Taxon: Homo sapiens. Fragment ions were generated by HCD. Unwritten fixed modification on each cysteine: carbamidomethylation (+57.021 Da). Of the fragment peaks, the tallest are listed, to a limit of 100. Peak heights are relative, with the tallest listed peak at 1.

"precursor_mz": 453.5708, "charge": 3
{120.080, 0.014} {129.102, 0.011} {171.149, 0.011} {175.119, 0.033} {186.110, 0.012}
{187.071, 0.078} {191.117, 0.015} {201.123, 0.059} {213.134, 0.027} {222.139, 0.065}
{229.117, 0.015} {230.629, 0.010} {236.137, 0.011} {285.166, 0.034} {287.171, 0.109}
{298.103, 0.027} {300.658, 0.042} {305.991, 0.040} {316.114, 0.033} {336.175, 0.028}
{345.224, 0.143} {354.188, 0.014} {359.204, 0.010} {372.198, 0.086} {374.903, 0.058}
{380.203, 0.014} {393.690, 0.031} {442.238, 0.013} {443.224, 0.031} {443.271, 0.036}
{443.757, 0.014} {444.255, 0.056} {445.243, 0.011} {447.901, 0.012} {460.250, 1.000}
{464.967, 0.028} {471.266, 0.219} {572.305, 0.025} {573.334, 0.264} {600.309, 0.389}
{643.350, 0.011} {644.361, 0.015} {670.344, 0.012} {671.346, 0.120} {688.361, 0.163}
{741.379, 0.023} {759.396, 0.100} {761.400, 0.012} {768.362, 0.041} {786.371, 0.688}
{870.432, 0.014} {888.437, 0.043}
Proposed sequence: RQSVEADIN(deam)GLR (very strong, 99%)
Modifications: deamidation on N9 | Molecular formula: C55H95N19O21 | Monoisotopic mass: 1357.6950 Da | Precursor mass error: -3.2 ppm | Bond coverage: 9 of 11 | Residues the ladder does not order: R1-Q2, G10-L11
Ion assignments:
mz,ion
175.12,y1+
345.22,y3+
460.25,y4+
230.63,y4++
573.33,y5+
287.17,y5++
688.36,y6+
759.40,y7+
380.20,y7++
888.44,y8+
285.17,b2+
372.20,b3+
471.27,b4+
236.14,b4++
600.31,b5+
300.66,b5++
671.35,b6+
336.18,b6++
786.37,b7+
393.69,b7++
442.24,y4-H2O+
443.22,y4-NH3+
670.34,y6-H2O+
870.43,y8-H2O+
354.19,b3-H2O+
768.36,b7-H2O+
443.27,a4+
643.35,a6+
187.07,internal AD
201.12,internal VE-CO
229.12,internal VE
298.10,internal EAD-H2O
316.11,internal EAD